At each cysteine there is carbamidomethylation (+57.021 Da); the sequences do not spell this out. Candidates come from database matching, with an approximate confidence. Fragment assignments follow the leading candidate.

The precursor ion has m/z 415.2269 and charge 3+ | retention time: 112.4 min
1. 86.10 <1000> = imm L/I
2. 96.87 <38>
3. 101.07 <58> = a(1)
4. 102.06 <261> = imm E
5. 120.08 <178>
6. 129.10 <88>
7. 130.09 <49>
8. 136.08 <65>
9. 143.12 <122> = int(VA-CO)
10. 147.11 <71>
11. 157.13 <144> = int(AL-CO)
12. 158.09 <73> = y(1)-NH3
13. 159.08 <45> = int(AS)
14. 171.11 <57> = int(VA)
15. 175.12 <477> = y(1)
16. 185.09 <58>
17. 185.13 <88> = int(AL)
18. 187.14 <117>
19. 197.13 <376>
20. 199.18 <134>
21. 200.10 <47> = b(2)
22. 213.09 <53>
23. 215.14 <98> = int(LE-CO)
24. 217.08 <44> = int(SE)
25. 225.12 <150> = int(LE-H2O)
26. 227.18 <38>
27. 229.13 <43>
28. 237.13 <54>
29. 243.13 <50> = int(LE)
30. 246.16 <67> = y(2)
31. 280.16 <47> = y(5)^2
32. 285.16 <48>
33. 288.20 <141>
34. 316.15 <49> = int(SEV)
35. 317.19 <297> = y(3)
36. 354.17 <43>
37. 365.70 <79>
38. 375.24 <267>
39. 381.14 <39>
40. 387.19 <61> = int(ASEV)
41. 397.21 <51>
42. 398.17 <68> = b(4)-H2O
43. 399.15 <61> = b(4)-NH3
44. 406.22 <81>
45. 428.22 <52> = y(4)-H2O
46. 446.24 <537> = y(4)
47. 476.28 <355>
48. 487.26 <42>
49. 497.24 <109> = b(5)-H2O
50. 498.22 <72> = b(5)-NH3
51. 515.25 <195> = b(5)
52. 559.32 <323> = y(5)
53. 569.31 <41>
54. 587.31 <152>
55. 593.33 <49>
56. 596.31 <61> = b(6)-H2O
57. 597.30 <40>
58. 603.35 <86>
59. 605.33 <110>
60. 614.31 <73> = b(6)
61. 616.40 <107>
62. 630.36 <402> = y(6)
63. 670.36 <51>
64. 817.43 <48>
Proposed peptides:
1. QASEVVALEAAR 99%
Modified residues: none
Elemental formula: C52H90N16O19
Error: +1.7 ppm
Explained intensity: 62%
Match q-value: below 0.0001
Precursor neutral mass: 1242.659 Da
Residues whose order the peaks leave open: Q1-A2, S3-V5

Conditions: Conditions of this sample: organism: Synechococcus; treatment: cyanophage infection. The protease used was trypsin. MS/MS on Q Exactive, fragmentation by HCD.